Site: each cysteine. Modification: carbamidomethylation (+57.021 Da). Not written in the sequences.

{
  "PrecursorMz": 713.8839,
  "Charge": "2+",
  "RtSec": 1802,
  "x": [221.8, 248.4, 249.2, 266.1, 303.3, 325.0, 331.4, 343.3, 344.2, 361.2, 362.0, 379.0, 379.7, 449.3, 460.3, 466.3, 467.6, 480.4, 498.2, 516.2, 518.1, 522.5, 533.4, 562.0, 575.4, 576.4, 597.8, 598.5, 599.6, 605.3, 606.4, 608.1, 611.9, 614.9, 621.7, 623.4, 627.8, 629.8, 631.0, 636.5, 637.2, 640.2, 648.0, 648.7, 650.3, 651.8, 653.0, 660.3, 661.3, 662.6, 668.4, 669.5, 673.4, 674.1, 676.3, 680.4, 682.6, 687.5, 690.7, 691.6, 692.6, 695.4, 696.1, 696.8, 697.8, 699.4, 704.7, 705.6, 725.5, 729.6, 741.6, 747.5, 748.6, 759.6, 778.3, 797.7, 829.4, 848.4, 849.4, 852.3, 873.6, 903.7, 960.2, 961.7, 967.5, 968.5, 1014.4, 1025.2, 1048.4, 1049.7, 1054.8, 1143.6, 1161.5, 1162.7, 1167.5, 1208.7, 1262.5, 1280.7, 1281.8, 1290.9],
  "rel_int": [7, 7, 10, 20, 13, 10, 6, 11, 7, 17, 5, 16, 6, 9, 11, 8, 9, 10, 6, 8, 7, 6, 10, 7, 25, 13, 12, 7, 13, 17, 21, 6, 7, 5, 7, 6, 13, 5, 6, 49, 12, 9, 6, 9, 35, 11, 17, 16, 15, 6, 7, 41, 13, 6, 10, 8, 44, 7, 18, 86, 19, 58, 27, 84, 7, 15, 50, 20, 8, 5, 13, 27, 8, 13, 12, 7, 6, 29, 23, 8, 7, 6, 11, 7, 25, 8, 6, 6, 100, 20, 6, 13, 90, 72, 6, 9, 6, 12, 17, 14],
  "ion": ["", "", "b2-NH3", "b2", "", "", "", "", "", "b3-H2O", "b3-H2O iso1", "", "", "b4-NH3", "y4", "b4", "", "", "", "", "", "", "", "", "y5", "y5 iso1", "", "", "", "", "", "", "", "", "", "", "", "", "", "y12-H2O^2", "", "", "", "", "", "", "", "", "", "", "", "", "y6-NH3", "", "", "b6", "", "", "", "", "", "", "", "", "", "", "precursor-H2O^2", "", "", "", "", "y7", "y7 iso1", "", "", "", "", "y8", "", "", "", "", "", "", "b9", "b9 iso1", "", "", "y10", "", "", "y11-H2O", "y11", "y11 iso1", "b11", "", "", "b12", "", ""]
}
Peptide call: HQISLTGDDSLLK
Certainty: high
Calculated monoisotopic mass: 1425.7464 Da | Precursor mass error: +4.8 ppm | Explained intensity: 37% | Bonds covered: 9 of 12 | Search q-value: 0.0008 | Protein's organism: Trypanosoma brucei | Stretches of unproven order: H1-Q2, G7-D8, S10-L11

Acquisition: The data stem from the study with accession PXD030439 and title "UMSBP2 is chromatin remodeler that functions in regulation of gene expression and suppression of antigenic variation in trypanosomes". The origin of the sample is Trypanosoma brucei. The study examines whether the Trypanosoma brucei zinc-finger protein UMSBP2 acts as a chromatin remodeler. Proteins binding UMSBP2 were captured from cell lysate on an affinity column carrying UMSBP2, eluted with high salt, separated by SDS-PAGE, and gel bands were identified by LC-MS/MS. Sample details: material: cell lysate; treatment: affinity pull-down with TbUMSBP2 bait; extract: high-salt eluate, SDS-PAGE gel band, tryptic digest. Enzyme: trypsin. Measured on LTQ Orbitrap (CID). Fragments were measured at unit resolution, so match them within 0.5 m/z.